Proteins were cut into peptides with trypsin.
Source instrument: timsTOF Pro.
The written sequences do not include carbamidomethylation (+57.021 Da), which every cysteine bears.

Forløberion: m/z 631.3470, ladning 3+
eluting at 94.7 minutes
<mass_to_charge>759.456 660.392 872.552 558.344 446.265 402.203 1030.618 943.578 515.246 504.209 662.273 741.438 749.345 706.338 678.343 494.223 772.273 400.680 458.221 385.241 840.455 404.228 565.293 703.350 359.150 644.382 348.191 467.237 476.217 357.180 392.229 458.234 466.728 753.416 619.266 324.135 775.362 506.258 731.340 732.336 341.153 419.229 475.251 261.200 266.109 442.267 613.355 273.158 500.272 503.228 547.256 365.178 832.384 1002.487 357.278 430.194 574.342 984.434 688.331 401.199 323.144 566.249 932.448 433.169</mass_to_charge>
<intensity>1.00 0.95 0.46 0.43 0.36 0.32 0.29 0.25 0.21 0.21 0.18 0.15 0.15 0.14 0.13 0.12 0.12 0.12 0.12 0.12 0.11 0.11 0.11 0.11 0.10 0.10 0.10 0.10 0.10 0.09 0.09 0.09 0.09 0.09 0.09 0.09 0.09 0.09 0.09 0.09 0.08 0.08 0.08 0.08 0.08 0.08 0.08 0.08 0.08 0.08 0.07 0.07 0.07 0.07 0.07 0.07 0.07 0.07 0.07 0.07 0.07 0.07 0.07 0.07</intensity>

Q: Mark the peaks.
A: y4 (446.265), y6 (660.392), y7 (759.456), y8 (872.552), y9 (943.578), y10 (1030.618), b4 (357.180), b5 (458.221), b6 (515.246), b8 (749.345), y7-H2O (741.438), b8-H2O (731.340), b11-H2O (1002.487), int(YAL) (348.191), int(LSAL) (385.241)

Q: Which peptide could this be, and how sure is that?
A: GVEATGYALSALVTLGELK, 99%